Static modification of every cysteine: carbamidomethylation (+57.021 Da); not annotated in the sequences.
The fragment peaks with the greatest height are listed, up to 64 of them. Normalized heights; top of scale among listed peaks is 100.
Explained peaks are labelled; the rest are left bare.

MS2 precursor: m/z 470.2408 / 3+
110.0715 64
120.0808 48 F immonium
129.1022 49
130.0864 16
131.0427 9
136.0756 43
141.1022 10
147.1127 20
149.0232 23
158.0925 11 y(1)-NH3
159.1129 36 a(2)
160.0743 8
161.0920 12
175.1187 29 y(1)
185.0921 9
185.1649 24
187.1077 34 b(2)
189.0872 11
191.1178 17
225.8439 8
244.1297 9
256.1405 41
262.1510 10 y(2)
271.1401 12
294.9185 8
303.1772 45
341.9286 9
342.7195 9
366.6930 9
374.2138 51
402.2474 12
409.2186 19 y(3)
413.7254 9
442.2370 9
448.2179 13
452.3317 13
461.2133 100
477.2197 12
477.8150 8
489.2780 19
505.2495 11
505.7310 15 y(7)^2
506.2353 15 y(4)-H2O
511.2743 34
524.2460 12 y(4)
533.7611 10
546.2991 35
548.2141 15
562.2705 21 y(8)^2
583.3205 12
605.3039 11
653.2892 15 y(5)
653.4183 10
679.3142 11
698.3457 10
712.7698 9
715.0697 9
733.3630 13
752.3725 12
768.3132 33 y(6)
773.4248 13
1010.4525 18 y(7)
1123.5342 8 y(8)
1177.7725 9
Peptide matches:
1. VSVLK[+114.0429]DEDFSR (confidence 99%)
Modified residues: a diglycine remnant of ubiquitin on K5 | Formula: C60H97N17O22 | Monoisotopic mass: 1407.6994 Da | Share of listed intensity explained: 26% | Cleavages seen: 9 of 10 | Observed mass: 1407.701 Da
Another precursor seems to contribute: QTGHVINLGSVAGR/3 at m/z 470.26, with 303.1772 is y(3), 402.2474 is y(4), 489.2780 is y(5), 546.2991 is y(6), 773.4248 is y(8)

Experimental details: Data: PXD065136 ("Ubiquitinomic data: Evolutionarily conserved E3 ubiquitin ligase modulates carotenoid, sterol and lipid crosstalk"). Biological source: Phaffia rhodozyma. Conditions of this sample: strain: CBS 6938; material: cells; time: 12 h culture; extract: K-ε-GG ubiquitin remnant peptide enrichment. The proteins were cleaved with trypsin. Fragment spectra were generated by HCD and measured on Q Exactive HF-X.